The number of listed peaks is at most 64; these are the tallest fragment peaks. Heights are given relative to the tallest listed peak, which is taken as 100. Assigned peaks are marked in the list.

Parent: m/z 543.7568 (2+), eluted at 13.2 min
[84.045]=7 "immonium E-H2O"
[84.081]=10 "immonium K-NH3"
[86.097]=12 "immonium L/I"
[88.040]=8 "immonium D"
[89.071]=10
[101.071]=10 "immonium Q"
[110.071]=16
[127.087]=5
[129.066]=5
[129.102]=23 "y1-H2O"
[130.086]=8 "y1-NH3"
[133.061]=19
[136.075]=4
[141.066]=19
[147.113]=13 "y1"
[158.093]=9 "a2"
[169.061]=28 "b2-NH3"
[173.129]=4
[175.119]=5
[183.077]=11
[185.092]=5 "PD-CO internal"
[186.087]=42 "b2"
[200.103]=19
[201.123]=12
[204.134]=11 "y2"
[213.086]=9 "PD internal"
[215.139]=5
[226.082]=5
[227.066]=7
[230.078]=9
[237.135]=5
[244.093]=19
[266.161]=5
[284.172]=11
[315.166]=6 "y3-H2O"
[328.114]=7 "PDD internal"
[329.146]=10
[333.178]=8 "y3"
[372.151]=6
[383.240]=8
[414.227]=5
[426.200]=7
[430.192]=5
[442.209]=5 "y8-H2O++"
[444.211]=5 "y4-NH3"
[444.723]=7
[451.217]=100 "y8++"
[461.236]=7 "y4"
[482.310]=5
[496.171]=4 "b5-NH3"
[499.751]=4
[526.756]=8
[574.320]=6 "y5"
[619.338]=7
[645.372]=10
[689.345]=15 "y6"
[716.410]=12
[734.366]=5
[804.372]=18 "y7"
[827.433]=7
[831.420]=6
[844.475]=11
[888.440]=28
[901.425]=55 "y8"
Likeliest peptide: ANPDDLQEGK
How sure: very high, 99%
Other candidates: n/a
Monoisotopic mass: 1085.4989 Da
Precursor mass error: +0.1 ppm
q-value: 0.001
Organism: Nezara viridula
Neutral mass: 1085.499 Da
Specificity: one end was not made by the enzyme

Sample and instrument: Sample from Nezara viridula. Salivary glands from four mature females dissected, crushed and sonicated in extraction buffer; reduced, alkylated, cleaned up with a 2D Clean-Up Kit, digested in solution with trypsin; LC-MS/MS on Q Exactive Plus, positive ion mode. Sample details: material: salivary glands; sex and stage: mature female; extract: soluble protein extract, trypsin digest. Digestion: trypsin. Instrument used: Q Exactive Plus.